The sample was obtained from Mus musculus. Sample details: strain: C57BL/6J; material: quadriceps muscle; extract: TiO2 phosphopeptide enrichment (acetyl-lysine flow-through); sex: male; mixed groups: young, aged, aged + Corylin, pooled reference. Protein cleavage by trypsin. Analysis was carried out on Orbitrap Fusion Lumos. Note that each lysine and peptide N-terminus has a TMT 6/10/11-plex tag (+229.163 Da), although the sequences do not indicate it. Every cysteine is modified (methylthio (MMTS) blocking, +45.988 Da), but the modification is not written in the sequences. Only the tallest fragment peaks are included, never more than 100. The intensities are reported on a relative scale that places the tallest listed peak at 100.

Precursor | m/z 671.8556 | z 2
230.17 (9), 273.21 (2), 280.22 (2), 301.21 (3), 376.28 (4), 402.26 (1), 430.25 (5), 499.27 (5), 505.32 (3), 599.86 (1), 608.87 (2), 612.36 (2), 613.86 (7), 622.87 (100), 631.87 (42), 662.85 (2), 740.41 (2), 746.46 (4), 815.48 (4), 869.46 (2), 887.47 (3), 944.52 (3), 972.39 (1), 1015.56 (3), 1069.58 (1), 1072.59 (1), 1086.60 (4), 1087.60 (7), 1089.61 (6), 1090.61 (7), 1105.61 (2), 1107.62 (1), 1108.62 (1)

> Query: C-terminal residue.
K = lysine.

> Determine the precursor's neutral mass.
With 1.00728 as the proton mass, (m/z − 1.00728) × 2 = 1341.697 Da.

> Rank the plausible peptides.
AES(+79.97)LQEK - 99%

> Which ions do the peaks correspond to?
[(230.17, "intact tag"), (273.21, "a(1)"), (301.21, "b(1)"), (376.28, "y(1)"), (402.26, "a(2)"), (430.25, "b(2)"), (499.27, "b(3)-H3PO4"), (505.32, "y(2)"), (612.36, "b(4)-H3PO4"), (622.87, "precursor-H3PO4 2+"), (662.85, "precursor-H2O 2+"), (740.41, "b(5)-H3PO4"), (746.46, "y(4)"), (815.48, "y(5)-H3PO4"), (869.46, "b(6)-H3PO4"), (944.52, "y(6)-H3PO4")]

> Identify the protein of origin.
Synaptopodin 2-like protein (Synpo2l, Q8BWB1), residues 259 to 265.

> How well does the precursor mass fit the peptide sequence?
Error +1.5 ppm vs. calculated m/z 671.8546.